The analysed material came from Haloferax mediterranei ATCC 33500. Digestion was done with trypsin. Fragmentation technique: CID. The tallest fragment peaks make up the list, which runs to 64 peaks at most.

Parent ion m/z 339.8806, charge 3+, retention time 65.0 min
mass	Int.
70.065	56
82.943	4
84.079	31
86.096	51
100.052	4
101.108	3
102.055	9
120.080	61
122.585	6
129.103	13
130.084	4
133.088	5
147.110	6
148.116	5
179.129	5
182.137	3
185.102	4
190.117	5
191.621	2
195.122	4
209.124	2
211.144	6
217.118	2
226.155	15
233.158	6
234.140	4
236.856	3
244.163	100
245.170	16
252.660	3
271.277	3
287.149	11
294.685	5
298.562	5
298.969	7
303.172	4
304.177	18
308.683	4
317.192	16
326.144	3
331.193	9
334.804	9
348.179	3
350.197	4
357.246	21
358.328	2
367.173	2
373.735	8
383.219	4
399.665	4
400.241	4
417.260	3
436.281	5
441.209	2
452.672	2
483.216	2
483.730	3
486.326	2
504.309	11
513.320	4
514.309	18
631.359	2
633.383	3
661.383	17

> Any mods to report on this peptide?
None.

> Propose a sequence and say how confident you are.
FRPLFLPK
Reliability: 95%

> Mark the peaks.
70.065 = Imm-P, 84.079 = Imm-K-NH3, 86.096 = Imm-L/I, 101.108 = Imm-K, 120.080 = Imm-F, 122.585 = y2^2, 129.103 = y1-H2O, 130.084 = y1-NH3, 147.110 = y1, 179.129 = y3^2, 211.144 = internal PL, 226.155 = y2-H2O, 244.163 = y2, 252.660 = y4^2, 287.149 = b2-NH3, 304.177 = b2, 331.193 = b5^2, 357.246 = y3, 383.219 = b3-H2O, 504.309 = y4, 514.309 = b4, 633.383 = a5, 661.383 = b5

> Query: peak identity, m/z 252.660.
Peak at m/z 252.660, assigned y4^2: the last 4 residues (FLPK), charge 2+.

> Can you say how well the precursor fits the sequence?
+2.8 ppm, based on a calculated m/z of 339.8797.